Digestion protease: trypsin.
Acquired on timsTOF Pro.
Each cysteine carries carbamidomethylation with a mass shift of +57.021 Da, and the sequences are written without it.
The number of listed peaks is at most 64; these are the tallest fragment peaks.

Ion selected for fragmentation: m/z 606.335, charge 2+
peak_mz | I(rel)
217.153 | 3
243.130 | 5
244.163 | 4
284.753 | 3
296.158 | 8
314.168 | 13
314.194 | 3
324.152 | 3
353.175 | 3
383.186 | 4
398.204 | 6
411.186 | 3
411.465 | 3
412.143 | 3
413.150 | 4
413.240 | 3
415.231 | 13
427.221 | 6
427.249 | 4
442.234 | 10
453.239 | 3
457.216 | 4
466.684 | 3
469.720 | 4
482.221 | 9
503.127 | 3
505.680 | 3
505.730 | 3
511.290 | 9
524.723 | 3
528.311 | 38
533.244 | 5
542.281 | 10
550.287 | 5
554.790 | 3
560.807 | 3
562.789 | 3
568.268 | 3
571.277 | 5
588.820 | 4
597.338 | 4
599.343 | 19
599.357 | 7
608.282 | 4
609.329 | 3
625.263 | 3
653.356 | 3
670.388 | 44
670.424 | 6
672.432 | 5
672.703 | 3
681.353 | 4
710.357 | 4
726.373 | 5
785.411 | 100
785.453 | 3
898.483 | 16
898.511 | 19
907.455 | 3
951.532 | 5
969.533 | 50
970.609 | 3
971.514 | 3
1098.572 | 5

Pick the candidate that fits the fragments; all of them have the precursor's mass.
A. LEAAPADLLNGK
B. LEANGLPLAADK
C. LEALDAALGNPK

C fits best.

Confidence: very strong
Peak labels: 244.16 [y2+] | 415.23 [y4+] | 528.31 [y5+] | 599.36 [y6+] | 670.39 [y7+] | 785.41 [y8+] | 898.51 [y9+] | 969.53 [y10+] | 1098.57 [y11+] | 243.13 [b2+] | 314.17 [b3+] | 427.25 [b4+] | 542.28 [b5+] | 398.20 [y4-NH3+] | 511.29 [y5-NH3+] | 653.36 [y7-NH3+] | 951.53 [y10-H2O+] | 296.16 [b3-H2O+] | 597.34 [parent-H2O++]